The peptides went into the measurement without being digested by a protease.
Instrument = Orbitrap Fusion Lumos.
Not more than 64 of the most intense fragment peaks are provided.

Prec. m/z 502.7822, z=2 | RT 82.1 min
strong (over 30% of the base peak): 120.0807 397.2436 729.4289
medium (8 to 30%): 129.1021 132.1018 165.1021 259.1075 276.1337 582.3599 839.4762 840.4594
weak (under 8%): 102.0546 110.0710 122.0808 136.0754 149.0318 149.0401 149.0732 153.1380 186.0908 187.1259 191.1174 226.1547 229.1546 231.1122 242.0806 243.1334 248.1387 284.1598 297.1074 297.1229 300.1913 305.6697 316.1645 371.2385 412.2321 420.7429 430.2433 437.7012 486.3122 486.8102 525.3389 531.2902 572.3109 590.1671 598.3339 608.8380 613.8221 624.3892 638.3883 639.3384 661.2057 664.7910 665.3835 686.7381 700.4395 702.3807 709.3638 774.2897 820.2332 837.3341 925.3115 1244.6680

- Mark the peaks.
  {"397.2436": "y4+", "120.0807": "Imm-F", "729.4289": "y7+", "276.1337": "b2+", "840.4594": "y8-NH3+", "582.3599": "y6+", "259.1075": "b2-NH3+", "132.1018": "y1+", "430.2433": "int(FGKP)", "525.3389": "y5+", "300.1913": "y3+", "248.1387": "a2+", "226.1547": "int(KP)"}

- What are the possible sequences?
  FQFGKPPAL
Confidence: very high, 99%

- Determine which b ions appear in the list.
  b2.